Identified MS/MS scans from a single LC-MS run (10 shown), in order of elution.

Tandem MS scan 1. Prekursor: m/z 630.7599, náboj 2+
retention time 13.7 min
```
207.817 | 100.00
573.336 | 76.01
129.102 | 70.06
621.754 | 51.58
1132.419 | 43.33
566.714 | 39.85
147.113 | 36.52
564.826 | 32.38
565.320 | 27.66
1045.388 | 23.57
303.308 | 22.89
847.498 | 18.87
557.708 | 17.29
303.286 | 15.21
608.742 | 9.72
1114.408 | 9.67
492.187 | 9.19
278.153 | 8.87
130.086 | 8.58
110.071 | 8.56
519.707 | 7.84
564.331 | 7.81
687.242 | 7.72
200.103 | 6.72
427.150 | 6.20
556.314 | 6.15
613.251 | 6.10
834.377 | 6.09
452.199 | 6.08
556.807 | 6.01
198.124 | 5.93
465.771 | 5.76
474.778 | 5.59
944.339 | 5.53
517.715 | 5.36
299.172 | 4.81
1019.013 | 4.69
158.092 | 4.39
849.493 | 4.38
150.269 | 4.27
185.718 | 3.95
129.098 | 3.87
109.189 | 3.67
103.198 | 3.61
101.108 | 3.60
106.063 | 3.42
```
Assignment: KSTQETHC[+45.9877]MK + a sodium ion in place of a proton (+21.982 Da) (site open), 90%
Protein's organism: Mus musculus
Precursor neutral mass: 1259.505 Da
Labelled peaks: y1-H2O (129.102); parent-H2O(2+) (621.754); y9 (1132.419); y9(2+) (566.714); y1 (147.113); y8 (1045.388); b9(2+) (557.708); b9 (1114.408); b8(2+) (492.187); y2 (278.153); y1-NH3 (130.086); immonium H (110.071); y3 (427.150); b7 (834.377); b2-H2O (198.124); y7 (944.339); b3-H2O (299.172); a1 (101.108)

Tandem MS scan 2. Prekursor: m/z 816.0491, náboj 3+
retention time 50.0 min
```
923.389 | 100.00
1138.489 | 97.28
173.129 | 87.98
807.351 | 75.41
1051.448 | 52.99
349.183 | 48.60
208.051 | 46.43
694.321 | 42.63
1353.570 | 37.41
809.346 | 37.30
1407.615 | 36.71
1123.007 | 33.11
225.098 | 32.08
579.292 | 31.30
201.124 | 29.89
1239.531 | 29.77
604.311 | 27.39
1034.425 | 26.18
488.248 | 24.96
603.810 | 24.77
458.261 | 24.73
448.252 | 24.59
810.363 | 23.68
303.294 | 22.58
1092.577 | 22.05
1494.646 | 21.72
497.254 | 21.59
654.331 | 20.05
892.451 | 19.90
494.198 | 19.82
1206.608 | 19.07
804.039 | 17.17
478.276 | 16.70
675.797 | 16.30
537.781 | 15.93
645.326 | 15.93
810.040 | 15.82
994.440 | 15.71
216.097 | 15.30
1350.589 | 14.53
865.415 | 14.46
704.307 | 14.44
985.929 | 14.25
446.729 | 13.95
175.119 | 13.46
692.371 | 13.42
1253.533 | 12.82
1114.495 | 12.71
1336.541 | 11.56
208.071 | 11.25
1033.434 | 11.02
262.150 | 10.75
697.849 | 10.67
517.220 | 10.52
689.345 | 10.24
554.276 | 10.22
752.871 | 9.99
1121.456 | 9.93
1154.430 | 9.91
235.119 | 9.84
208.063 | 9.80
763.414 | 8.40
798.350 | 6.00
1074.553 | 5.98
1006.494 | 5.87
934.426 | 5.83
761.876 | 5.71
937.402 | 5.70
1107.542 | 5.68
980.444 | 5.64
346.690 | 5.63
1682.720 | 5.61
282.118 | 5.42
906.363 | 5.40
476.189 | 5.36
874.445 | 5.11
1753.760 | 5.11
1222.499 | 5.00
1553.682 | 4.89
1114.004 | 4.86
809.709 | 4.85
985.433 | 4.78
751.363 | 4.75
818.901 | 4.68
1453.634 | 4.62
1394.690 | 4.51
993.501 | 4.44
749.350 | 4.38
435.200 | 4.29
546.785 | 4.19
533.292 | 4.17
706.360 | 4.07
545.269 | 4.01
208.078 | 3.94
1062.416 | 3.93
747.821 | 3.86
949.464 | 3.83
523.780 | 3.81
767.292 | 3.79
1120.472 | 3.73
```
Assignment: TVKEPHAETVNTSQNDDMVSSR picked at isotope +1, 99%
PTMs: none
Elemental formula: C98H161N31O40S
Bond coverage: 18 of 21
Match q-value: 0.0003
Protein's organism: Mus musculus
Precursor neutral mass: 2445.125 Da (M+1 peak)
Labelled peaks: y8 (923.389); y10 (1138.489); a2 (173.129); y9 (1051.448); y3 (349.183); y6 (694.321); y12 (1353.570); y7 (809.346); y20(2+) (1123.007); y5 (579.292); b2 (201.124); y11 (1239.531); b11(2+) isotope (604.311); y9-NH3 (1034.425); b9-H2O(2+) (488.248); b11(2+) (603.810); b4 (458.261); y4 (448.252); b10 (1092.577); b9(2+) (497.254); b12(2+) (654.331); b8 (892.451); b11 (1206.608); b10-H2O(2+) (537.781); b12-H2O(2+) (645.326); parent-NH3(3+) (810.040); y18(2+) (994.440); internal NT (216.097); y18-NH3(2+) (985.929); b8(2+) (446.729); y1 (175.119); b6 (692.371); y20-NH3(2+) (1114.495); y12-NH3 (1336.541); y9-H2O (1033.434); y2 (262.150); b13(2+) (697.849); y9-H2O(2+) (517.220); b14-H2O(2+) (752.871); y10-NH3 (1121.456); internal PH (235.119); b7 (763.414); b10-H2O (1074.553); b14(2+) (761.876); y17-NH3(2+) (937.402); b6(2+) (346.690); y15 (1682.720); y8-NH3 (906.363); b8-H2O (874.445); y16 (1753.760); y11-NH3 (1222.499); y14 (1553.682); y20-H2O(2+) (1114.004); parent-H2O(3+) (809.709); y18-H2O(2+) (985.433); b15(2+) (818.901); b13 (1394.690); b9 (993.501); internal EPHA (435.200); b10(2+) (546.785); y10-H2O (1120.472)

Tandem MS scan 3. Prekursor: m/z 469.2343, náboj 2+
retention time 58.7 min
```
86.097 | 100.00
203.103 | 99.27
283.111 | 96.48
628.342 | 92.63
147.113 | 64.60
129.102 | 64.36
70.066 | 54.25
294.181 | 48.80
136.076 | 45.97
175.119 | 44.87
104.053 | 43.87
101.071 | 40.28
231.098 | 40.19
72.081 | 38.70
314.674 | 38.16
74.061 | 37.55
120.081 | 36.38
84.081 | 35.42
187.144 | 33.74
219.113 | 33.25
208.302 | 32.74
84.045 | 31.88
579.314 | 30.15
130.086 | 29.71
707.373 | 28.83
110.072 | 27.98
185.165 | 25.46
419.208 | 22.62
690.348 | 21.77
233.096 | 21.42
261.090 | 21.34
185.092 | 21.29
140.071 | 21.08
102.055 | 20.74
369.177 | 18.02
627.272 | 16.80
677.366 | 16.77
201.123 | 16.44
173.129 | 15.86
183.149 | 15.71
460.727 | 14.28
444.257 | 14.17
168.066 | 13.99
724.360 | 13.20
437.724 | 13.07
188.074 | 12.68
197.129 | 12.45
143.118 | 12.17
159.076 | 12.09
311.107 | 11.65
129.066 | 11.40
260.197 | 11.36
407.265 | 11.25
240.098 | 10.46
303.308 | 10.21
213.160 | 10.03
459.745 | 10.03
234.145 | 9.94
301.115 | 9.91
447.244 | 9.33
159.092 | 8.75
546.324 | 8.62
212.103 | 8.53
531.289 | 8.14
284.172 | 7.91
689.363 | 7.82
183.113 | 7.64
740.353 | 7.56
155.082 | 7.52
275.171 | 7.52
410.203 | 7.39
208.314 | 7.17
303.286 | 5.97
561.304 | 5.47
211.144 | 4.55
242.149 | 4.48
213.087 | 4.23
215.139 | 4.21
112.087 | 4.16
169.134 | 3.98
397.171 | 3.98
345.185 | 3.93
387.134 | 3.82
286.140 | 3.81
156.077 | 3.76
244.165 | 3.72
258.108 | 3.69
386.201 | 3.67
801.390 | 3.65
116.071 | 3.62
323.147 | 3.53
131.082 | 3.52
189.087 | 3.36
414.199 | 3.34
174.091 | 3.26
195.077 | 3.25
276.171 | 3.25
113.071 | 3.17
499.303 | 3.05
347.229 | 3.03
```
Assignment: TEQGDIFK, 99%
PTMs: none
Elemental formula: C41H64N10O15
Precursor error: -1.3 ppm
Bond coverage: 5 of 7
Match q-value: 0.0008
Protein's organism: Mus musculus
Precursor neutral mass: 936.454 Da
Labelled peaks: immonium L/I (86.097); a2 (203.103); y1 (147.113); y1-H2O (129.102); y2 (294.181); immonium Q (101.071); b2 (231.098); a1 (74.061); immonium F (120.081); immonium K-NH3 (84.081); immonium E-H2O (84.045); y5 (579.314); y1-NH3 (130.086); y6 (707.373); y6-NH3 (690.348); immonium E (102.055); parent-NH3(2+) (460.727); y3 (407.265); internal QGD (301.115); y6-H2O (689.363); y7-NH3(2+) (410.203); y5-H2O (561.304); b2-H2O (213.087); y6-H2O(2+) (345.185); internal GDI (286.140); internal QGDI (414.199); y2-H2O (276.171)

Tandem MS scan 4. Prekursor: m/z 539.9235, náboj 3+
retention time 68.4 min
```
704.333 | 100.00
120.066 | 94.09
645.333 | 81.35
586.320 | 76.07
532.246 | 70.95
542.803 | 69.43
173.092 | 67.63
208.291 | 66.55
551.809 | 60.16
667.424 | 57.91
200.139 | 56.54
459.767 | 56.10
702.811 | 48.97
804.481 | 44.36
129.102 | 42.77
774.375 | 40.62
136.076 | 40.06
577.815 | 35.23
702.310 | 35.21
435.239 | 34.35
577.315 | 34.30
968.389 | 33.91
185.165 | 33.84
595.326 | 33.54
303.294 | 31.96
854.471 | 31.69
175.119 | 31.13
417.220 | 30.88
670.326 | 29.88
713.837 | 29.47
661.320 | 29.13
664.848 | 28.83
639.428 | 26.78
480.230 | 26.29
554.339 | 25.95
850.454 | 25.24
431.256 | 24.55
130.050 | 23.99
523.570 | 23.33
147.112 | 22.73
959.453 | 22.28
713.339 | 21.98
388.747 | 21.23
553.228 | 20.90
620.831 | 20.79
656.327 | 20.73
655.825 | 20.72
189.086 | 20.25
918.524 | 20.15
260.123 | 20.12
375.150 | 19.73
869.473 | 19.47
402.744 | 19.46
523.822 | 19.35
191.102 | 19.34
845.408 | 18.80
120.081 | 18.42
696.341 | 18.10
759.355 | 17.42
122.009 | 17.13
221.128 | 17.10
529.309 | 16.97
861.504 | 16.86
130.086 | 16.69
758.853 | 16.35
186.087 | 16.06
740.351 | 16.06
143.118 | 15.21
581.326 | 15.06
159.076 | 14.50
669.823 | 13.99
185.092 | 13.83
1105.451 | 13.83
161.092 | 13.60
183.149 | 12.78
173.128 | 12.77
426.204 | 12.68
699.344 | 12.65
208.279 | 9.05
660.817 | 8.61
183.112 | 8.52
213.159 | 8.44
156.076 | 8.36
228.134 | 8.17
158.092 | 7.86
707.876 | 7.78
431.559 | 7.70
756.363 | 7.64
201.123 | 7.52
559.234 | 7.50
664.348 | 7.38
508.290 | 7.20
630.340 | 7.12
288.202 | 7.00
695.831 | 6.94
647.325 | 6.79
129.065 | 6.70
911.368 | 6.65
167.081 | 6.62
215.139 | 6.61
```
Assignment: TSGEPSVNAEIDQNR picked at isotope +1, 99%
PTMs: none
Elemental formula: C64H105N21O28
Bond coverage: 10 of 14
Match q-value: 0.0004
Protein's organism: Mus musculus
Precursor neutral mass: 1616.749 Da (M+1 peak)
Labelled peaks: y5 (645.333); y4 (532.246); y6 (774.375); y1 (175.119); y3 (417.220); y8(2+) (480.230); y8 (959.453); b2 (189.086); b4 (375.150); y7 (845.408); a2 (161.092); y1-NH3 (158.092); y6-H2O (756.363); b6 (559.234)

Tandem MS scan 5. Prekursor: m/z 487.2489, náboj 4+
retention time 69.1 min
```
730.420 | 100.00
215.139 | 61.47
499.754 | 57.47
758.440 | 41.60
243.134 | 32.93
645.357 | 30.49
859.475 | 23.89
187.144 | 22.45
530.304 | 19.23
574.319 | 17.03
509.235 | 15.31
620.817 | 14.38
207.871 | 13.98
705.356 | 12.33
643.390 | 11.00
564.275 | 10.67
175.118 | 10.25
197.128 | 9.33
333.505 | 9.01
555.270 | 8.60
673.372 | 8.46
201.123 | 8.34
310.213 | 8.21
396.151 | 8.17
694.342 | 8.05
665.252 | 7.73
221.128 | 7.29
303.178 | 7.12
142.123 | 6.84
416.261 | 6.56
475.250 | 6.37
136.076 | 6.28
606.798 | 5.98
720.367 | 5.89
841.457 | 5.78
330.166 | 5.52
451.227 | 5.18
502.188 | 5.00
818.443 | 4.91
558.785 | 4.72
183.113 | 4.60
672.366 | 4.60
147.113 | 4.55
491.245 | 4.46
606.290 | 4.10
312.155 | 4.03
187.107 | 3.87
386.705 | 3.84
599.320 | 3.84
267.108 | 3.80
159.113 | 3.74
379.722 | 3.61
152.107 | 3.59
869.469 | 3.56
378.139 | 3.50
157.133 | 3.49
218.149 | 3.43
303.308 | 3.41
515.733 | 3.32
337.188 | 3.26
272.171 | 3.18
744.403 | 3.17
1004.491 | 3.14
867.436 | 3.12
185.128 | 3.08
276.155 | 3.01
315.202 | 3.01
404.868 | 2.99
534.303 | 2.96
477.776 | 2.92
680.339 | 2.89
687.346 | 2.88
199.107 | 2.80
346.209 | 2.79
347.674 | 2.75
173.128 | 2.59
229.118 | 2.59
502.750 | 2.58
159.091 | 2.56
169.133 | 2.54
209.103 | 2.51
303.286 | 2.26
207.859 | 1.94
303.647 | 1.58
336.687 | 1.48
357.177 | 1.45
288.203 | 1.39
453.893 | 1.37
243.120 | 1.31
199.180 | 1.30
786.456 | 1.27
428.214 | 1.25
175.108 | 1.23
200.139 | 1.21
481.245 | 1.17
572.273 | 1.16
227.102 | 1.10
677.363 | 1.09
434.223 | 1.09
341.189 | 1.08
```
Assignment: EHELPVLEPEEQSRPR picked at isotope +1, 99%
PTMs: none
Elemental formula: C83H133N25O29
Bond coverage: 11 of 15
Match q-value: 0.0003
Precursor neutral mass: 1944.966 Da (M+1 peak)
Labelled peaks: y8(2+) (499.754); b4 (509.235); y10(2+) (620.817); b6 (705.356); y9(2+) (564.275); y1 (175.118); y8(3+) (333.505); y9-H2O(2+) (555.270); internal LPV (310.213); b3 (396.151); y7(2+) (451.227); b7 (818.443); y8-NH3(2+) (491.245); b5 (606.290); y6(2+) (386.705); b2 (267.108); b3-H2O (378.139); y2 (272.171); b6-H2O (687.346); b5(2+) (303.647); a6 (677.363)

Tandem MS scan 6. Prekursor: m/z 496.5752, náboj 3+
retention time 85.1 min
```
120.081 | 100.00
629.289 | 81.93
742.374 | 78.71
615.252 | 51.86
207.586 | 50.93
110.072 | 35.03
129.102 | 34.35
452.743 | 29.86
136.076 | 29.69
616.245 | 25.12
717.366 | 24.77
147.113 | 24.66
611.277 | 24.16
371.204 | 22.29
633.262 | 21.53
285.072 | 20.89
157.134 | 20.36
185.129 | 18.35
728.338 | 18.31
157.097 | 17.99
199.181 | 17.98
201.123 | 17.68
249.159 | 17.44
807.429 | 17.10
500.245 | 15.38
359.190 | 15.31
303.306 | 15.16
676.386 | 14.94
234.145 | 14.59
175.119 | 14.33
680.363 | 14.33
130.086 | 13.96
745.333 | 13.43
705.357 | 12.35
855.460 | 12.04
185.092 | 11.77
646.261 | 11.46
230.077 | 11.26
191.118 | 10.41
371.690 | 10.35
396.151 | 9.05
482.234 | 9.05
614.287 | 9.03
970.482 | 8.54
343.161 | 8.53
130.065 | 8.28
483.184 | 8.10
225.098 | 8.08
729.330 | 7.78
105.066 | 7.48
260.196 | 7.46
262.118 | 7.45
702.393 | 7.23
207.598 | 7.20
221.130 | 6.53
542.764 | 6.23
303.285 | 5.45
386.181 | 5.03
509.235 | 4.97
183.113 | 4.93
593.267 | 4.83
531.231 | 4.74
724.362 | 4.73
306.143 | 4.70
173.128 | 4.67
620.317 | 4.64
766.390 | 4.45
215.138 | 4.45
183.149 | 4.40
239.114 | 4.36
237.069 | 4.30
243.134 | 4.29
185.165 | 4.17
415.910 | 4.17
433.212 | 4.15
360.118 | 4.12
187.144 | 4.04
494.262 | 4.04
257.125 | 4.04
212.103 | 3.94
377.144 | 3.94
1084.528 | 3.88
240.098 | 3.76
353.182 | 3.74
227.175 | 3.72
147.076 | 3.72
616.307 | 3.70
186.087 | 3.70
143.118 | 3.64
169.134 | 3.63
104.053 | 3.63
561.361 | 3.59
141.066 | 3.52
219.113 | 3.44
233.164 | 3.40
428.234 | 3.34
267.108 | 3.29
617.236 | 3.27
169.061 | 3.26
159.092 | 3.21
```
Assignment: QGAFNDLIEEHSK, 99%
PTMs: none
Elemental formula: C64H98N18O23
Precursor error: -1.0 ppm
Bond coverage: 11 of 12
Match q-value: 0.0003
Protein's organism: Mus musculus
Precursor neutral mass: 1486.704 Da
Labelled peaks: immonium F (120.081); y5 (629.289); y6 (742.374); b6-H2O (615.252); immonium H (110.072); y1-H2O (129.102); y1 (147.113); y5-H2O (611.277); y3 (371.204); b6 (633.262); b7-H2O (728.338); internal LI-CO (199.181); y4 (500.245); y2 (234.145); y1-NH3 (130.086); y7 (855.460); internal ND (230.077); internal AF-CO (191.118); y6(2+) (371.690); internal EEH (396.151); y4-H2O (482.234); y8 (970.482); internal NDL (343.161); internal EEHS (483.184); internal HS (225.098); internal FN (262.118); y9(2+) (542.764); b4-H2O (386.181); internal IEEH (509.235); y6-H2O (724.362); y5-H2O(2+) (306.143); internal IE-CO (215.138); b3-H2O (239.114); internal IE (243.134); b3 (257.125); internal FND (377.144); y9 (1084.528); b3-NH3 (240.098); internal LI (227.175); y10(2+) (616.307); b2 (186.087); internal AF (219.113); y7(2+) (428.234); internal EH (267.108); b2-NH3 (169.061)

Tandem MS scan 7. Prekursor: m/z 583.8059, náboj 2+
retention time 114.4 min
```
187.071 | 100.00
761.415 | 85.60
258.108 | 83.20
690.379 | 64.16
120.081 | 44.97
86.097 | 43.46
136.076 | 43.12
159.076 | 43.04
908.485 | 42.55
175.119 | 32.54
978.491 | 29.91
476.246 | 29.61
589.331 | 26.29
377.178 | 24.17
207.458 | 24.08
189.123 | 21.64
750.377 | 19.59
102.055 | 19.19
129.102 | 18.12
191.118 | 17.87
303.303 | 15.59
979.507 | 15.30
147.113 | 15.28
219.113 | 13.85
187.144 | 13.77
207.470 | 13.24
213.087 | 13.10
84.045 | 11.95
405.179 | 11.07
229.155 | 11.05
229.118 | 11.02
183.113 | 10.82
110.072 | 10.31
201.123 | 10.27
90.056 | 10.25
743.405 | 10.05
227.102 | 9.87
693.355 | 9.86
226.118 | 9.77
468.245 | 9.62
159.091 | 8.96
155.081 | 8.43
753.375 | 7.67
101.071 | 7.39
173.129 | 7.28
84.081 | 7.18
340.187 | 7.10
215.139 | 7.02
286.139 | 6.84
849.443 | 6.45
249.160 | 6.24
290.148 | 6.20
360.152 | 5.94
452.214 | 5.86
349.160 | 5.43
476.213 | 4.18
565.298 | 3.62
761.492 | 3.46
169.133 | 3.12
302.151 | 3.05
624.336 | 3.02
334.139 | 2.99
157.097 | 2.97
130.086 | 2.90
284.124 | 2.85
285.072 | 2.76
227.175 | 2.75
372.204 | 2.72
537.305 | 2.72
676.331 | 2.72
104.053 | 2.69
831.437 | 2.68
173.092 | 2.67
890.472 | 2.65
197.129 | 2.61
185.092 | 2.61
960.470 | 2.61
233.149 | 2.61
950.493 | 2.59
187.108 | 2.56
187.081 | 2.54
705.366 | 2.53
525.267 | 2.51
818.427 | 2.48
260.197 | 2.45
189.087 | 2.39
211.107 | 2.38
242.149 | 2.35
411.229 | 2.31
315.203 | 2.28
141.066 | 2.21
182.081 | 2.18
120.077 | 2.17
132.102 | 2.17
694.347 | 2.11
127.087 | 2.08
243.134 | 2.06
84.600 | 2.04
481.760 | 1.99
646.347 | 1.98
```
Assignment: GPAPELQGVEVA, 90%
PTMs: none
Elemental formula: C51H83N13O18
Precursor error: -0.6 ppm
Bond coverage: 9 of 11
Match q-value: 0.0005
Protein's organism: Mus musculus
Precursor neutral mass: 1165.597 Da
Labelled peaks: immonium L/I (86.097); b10 (978.491); y2 (189.123); b8 (750.377); immonium E (102.055); immonium E-H2O (84.045); y1 (90.056); b7 (693.355); b3 (226.118); b2 (155.081); immonium Q (101.071); b9 (849.443); b5 (452.214); b6 (565.298); a6 (537.305); b7-NH3 (676.331); b9-H2O (831.437); b10-H2O (960.470); a10 (950.493); a2 (127.087)

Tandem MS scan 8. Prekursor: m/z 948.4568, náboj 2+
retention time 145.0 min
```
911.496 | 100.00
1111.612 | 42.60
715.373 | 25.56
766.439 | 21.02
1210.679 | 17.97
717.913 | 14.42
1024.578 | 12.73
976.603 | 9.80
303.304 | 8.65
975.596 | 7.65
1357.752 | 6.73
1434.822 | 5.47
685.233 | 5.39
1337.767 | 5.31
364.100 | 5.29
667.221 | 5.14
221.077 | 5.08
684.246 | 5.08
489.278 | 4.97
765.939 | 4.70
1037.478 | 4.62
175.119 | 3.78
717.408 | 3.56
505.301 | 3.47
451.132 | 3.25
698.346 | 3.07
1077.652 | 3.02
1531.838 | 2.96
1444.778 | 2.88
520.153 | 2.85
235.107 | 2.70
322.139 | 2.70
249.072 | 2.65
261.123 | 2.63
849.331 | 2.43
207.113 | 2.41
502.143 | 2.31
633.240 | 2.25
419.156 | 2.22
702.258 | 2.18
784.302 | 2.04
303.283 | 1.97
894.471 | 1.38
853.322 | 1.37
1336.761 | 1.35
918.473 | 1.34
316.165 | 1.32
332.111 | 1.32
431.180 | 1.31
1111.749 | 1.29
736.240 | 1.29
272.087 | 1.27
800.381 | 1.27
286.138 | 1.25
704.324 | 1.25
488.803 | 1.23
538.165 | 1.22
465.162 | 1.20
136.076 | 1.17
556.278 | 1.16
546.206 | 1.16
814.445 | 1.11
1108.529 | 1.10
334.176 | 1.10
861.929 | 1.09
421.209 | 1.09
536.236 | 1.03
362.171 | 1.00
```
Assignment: C[+45.9877]VDSSFVSLPVPESNLR picked at isotope +1, 99%
PTMs: methylthio (MMTS) blocking on C1
Elemental formula: C81H131N21O27S2
Bond coverage: 12 of 16
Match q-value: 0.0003
Protein's organism: Mus musculus
Precursor neutral mass: 1894.899 Da (M+1 peak)
Labelled peaks: y8 (911.496); y10 (1111.612); y6 (715.373); y11 (1210.679); y9 (1024.578); y12 (1357.752); b6 (685.233); b3 (364.100); b6-H2O (667.221); a2 (221.077); y4 (489.278); y1 (175.119); b4 (451.132); y6-NH3 (698.346); y13 (1444.778); b5-H2O (520.153); internal SF (235.107); internal SSF (322.139); b2 (249.072); internal SF-CO (207.113); b7 (784.302); y8-NH3 (894.471); b8-H2O (853.322); internal SFV-H2O (316.165); b5 (538.165); y7 (814.445); internal SFV (334.176); internal SSFV (421.209)

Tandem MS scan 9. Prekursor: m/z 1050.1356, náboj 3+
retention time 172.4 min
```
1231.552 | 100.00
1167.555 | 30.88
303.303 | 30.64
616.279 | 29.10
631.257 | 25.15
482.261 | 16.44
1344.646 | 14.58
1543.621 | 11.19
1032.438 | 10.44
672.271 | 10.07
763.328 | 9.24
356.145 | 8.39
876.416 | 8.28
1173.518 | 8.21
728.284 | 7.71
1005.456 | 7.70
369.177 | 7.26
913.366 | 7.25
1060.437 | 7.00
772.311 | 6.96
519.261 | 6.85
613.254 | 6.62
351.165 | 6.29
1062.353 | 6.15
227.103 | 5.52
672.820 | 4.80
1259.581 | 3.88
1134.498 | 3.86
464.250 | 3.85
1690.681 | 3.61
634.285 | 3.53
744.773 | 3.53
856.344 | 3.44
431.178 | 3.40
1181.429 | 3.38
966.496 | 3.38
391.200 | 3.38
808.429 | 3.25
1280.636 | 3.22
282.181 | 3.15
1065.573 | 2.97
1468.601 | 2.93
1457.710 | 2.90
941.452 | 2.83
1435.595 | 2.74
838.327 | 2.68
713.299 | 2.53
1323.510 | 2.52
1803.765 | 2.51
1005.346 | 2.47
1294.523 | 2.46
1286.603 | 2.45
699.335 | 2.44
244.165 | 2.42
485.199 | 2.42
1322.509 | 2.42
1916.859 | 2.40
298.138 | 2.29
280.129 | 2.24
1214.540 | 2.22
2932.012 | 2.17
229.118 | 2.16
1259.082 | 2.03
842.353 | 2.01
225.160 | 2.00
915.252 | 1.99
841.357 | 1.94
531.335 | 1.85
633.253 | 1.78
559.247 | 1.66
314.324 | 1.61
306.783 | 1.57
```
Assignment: EAPALC[+45.9877]PGSQDQDQGFLLPEELEDQM[+15.9949]PK picked at isotope +1, 98%
PTMs: methylthio (MMTS) blocking on C6 and oxidation on M26
Elemental formula: C133H207N33O49S3
Bond coverage: 16 of 27
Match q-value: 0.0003
Protein's organism: Mus musculus
Precursor neutral mass: 3147.385 Da (M+1 peak)
Labelled peaks: y10 (1231.552); y10-CH4SO (1167.555); y10(2+) (616.279); b6 (631.257); b5 (482.261); y11 (1344.646); b15 (1543.621); y6 (763.328); internal PEE (356.145); y7 (876.416); y20-NH3(2+) (1173.518); y8 (1005.456); b4 (369.177); y4 (519.261); internal PGSQDQ (613.254); b4-H2O (351.165); internal PE (227.103); y11(2+) (672.820); y22(2+) isotope (1259.581); y9 (1134.498); b5-H2O (464.250); b16 (1690.681); y5 (634.285); internal PALC[+45.9877] (431.178); y3 (391.200); y11-CH4SO (1280.636); internal PAL (282.181); y12 (1457.710); y8-CH4SO (941.452); internal PEELED (713.299); b17 (1803.765); y6-CH4SO (699.335); y2 (244.165); internal PGSQD (485.199); b18 (1916.859); b3 (298.138); b3-H2O (280.129); y22(2+) (1259.082)

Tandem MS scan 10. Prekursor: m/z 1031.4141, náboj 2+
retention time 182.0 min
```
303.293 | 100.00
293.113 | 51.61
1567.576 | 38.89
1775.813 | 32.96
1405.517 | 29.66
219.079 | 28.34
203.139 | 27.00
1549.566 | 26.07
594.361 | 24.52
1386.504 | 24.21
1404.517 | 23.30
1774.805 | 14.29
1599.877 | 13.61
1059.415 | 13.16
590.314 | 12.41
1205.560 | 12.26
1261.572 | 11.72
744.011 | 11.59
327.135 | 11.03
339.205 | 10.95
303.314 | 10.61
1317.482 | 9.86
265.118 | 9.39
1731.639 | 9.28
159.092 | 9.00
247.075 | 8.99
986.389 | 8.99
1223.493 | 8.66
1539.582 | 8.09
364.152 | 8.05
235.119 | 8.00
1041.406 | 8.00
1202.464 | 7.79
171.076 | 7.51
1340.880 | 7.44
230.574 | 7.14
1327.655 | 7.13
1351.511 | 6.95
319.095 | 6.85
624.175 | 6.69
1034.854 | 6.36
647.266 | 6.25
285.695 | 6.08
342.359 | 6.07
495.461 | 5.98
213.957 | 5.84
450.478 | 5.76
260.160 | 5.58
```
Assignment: DMFDPHGWSEDSYYEAL, 90%
PTMs: none
Elemental formula: C93H120N20O32S
Precursor error: +1.9 ppm
Bond coverage: 7 of 16
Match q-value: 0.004
Protein's organism: Mus musculus
Precursor neutral mass: 2060.814 Da
Labelled peaks: b13 (1567.576); b12 isotope (1405.517); a2 (219.079); y2 (203.139); b13-H2O (1549.566); b12-H2O (1386.504); b12 (1404.517); b11 (1317.482); immonium W (159.092); b2 (247.075); b8 (986.389); a13 (1539.582); internal YEA (364.152); b10 (1202.464)

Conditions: Sample origin: Mus musculus. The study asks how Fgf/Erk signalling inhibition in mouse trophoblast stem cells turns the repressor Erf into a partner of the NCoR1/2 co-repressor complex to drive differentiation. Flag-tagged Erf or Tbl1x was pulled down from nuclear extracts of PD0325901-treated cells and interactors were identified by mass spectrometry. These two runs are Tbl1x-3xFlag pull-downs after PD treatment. Recorded for this sample: strain: TSGFP trophoblast stem cell line; material: trophoblast stem cells; genotype: Tbl1x-3xFlag overexpression; treatment: PD0325901; dose: 3 µM; extract: anti-FLAG co-immunoprecipitation of nuclear extract, on-bead digest; method: Q Exactive HF. Digest: trypsin. Note that fragmentation was by HCD.